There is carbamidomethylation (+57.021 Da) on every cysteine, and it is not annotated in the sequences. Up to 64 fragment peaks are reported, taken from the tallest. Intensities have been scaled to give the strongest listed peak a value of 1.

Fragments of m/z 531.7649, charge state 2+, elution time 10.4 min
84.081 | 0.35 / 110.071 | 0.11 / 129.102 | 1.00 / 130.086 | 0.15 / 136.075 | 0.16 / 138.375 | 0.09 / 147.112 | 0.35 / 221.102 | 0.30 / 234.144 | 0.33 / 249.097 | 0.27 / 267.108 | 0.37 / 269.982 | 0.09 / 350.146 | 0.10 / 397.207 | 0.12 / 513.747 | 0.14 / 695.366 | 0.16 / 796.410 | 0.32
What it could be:
  EHTGQLYSK (99%)
Elemental formula: C46H71N13O16
Precursor mass error: +1.0 ppm
Cleavages seen: 5 of 8
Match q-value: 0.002
Source protein: Apolipoprotein B-100 (APOB, P04114)
Position in protein: 1922-1930
Species: Homo sapiens
Cleavage: one end was not made by the enzyme
Order not shown by the fragments: E1-H2, G4-L6
Matched peaks:
imm. K-NH3	84.081
imm. H	110.071
y1-H2O	129.102
y1-NH3	130.086
imm. Y	136.075
y1	147.112
y2	234.144
b2-H2O	249.097
b2	267.108
b3-H2O	350.146
y3	397.207
y6	695.366
y7	796.410

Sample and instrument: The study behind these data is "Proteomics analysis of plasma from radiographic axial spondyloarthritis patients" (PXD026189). Material from Homo sapiens was analysed. Recorded for this sample: material: depleted plasma; treatment: adalimumab; clinical group: axial spondyloarthritis, non-responder. Peptides were generated by digestion with trypsin. Instrument of acquisition: Q Exactive HF.